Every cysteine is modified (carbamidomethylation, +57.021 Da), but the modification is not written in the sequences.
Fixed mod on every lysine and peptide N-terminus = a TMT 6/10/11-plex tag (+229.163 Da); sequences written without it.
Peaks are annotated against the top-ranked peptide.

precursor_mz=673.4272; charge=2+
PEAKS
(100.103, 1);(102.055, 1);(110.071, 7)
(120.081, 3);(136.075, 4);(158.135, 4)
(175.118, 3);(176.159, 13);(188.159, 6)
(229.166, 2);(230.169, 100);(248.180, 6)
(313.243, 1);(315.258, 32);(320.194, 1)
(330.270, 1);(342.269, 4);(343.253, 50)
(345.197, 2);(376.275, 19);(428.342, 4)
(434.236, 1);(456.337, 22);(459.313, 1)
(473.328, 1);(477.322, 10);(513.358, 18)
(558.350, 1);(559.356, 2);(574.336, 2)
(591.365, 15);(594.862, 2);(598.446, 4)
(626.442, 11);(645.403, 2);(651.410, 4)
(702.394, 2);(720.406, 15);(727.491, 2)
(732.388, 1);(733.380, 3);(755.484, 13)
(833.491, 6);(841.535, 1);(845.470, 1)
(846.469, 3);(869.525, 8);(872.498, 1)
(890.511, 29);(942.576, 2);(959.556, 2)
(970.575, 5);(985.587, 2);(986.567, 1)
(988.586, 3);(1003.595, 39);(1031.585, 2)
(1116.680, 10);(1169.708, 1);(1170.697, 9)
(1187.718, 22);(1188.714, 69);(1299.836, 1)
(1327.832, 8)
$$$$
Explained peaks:
102.055  imm(E)
230.169  cleaved tag
315.258  a1+
343.253  b1+
376.275  y1+
428.342  a2+
456.337  b2+
459.313  y2-H2O+
477.322  y2+
513.358  b3+
574.336  y3-NH3+
591.365  y3+
598.446  a4+
626.442  b4+
702.394  y4-H2O+
720.406  y4+
727.491  a5+
755.484  b5+
833.491  y5+
841.535  a6+
869.525  b6+
872.498  y6-H2O+
890.511  y6+
942.576  a7+
970.575  b7+
985.587  y7-H2O+
986.567  y7-NH3+
1003.595  y7+
Leading candidate: ILGLENTK - almost certain, 99%
Elemental formula: C55[13C]8H110N12[15N]2O17
Explained intensity: 67%
Cleavages seen: 7 of 7
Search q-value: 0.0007
Protein: UBA domain-containing protein (NEMVEDRAFT_v1g197370, A7RHX6)
Protein's organism: Nematostella vectensis

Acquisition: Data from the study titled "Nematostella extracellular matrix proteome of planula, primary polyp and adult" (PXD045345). The sample was sourced from Nematostella vectensis. The sample: material: decellularized mesoglea (extracellular matrix). Digestion enzyme: trypsin. The mass spectrometer used for acquisition was Q Exactive.